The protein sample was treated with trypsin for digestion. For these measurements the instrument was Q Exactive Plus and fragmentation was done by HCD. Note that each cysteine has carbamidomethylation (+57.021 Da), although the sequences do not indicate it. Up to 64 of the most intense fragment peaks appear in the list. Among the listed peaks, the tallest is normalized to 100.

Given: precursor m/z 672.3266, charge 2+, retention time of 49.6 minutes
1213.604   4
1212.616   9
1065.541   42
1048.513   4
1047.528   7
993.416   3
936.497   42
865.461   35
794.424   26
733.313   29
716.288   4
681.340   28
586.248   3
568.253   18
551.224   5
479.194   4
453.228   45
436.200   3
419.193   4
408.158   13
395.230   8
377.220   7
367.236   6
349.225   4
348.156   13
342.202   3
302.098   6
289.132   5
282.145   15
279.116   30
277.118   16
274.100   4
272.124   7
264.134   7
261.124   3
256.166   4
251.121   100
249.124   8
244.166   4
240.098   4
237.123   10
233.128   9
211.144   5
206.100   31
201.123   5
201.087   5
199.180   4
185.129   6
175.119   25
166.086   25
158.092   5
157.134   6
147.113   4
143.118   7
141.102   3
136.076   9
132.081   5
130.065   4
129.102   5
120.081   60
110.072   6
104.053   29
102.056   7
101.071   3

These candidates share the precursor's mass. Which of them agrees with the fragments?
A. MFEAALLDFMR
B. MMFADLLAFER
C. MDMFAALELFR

Final answer: A, MFEAALLDFMR. Count of matched b and y ions: 12 for A, 2 for B and 2 for C.

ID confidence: firm
Fragment ions:
mz,ion
251.121,a2
120.081,imm F
453.228,y3
936.497,y8
1065.541,y9
865.461,y7
279.116,b2
104.053,imm M
681.340,y5
794.424,y6
175.119,y1
568.253,y4
277.118,int FE
348.156,int FEA
408.158,b3
1212.616,y10
249.124,int FE-28
102.056,imm E
272.124,int EAA
1047.528,y9-18
185.129,int AL
157.134,int AL-28
289.132,y2-17
551.224,y4-17
201.087,int EA
158.092,y1-17
479.194,b4
256.166,int AAL
419.193,int FEAA
1048.513,y9-17
342.202,int LLD
436.200,y3-17